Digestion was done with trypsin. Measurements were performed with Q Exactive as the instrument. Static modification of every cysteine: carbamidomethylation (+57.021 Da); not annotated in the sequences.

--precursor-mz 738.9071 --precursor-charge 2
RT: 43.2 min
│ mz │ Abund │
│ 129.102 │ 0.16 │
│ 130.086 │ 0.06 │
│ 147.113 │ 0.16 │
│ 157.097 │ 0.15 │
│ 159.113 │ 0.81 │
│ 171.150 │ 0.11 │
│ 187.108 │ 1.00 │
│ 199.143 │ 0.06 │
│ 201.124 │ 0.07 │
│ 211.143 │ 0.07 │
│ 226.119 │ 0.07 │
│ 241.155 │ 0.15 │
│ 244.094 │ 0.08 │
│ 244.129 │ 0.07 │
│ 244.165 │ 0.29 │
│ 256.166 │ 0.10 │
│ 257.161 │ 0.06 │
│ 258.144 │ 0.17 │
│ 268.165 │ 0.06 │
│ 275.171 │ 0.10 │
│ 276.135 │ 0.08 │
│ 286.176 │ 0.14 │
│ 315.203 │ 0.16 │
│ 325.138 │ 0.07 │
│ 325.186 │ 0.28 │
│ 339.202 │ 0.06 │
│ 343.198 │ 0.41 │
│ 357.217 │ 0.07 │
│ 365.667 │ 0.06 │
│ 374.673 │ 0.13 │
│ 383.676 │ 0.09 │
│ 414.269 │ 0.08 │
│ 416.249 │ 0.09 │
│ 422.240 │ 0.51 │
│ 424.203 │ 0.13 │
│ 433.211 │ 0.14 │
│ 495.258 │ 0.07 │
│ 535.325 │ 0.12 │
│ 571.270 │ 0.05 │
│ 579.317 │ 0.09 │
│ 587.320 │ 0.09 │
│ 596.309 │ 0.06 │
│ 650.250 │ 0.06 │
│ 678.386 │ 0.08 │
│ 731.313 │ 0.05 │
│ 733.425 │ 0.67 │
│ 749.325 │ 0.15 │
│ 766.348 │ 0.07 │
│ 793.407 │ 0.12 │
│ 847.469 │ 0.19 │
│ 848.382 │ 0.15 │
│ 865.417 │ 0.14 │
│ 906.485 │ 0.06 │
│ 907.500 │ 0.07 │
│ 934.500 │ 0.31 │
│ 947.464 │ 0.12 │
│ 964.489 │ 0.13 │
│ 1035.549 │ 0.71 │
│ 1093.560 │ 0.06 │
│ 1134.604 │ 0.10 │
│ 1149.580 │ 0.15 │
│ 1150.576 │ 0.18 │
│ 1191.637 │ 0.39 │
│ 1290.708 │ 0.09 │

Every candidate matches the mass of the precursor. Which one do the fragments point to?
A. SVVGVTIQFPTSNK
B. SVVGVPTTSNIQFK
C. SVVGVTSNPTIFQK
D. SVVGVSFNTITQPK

The answer is C.

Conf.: very strong, 99%
Fragment annotation:
129.102  y1-H2O+
130.086  y1-NH3+
147.113  y1+
157.097  int(VG)
159.113  a2+
171.150  int(VV-CO)
187.108  b2+
199.143  int(VV)
201.124  int(VT)
256.166  int(VVG)
257.161  y2-H2O+
258.144  y2-NH3+
268.165  b3-H2O+
275.171  y2+
276.135  int(FQ)
286.176  b3+
325.186  b4-H2O+
343.198  b4+
422.240  y3+
535.325  y4+
587.320  y11-H2O++
733.425  y6+
847.469  y7+
934.500  y8+
1035.549  y9+
1191.637  y11+
1290.708  y12+
Probable co-eluting peptide: QEGNHTVVVVGGEIDVYTAPK/3 at m/z 738.05, with y2+ 244.165, y3+ 315.203, y4+ 416.249, y5+ 579.317, y6+ 678.386, b7+ 766.348, y7+ 793.407, b8+ 865.417, b9+ 964.489, y11+ 1149.580